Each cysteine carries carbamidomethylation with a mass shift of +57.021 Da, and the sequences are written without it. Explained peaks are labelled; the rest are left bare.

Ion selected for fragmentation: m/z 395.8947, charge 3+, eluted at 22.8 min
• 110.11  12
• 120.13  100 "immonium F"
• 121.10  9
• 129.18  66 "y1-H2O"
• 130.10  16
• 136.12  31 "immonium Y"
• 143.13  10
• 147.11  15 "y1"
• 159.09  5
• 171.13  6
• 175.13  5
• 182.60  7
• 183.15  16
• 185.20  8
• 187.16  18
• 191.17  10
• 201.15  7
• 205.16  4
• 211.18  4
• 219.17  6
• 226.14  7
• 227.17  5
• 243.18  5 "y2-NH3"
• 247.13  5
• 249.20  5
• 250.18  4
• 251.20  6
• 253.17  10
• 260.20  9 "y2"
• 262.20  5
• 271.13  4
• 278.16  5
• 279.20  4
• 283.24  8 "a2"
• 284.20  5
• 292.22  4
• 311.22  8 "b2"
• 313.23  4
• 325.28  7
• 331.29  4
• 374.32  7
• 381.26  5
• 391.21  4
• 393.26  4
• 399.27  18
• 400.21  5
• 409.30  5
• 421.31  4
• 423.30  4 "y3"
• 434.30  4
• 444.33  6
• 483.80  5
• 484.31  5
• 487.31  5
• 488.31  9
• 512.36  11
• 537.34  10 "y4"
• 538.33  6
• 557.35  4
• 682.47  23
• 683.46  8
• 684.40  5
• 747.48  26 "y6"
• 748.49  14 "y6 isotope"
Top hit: FYKPINYLK
Assignment confidence: almost certain
Also possible: n/a
Modifications: none | Chemical formula: C60H88N12O13 | Monoisotopic mass: 1184.6594 Da | Precursor mass error: +2.4 ppm | Intensity explained: 44% | Bond coverage: 6 of 8 | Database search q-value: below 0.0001 | Protein's organism: Nitrosopumilus maritimus

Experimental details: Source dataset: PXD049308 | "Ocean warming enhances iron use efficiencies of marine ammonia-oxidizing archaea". In terms of species, the sample is from Nitrosopumilus maritimus SCM1. The proteins underwent trypsin digestion. Measured on Orbitrap Fusion. Fragment m/z values are accurate only to about 0.5.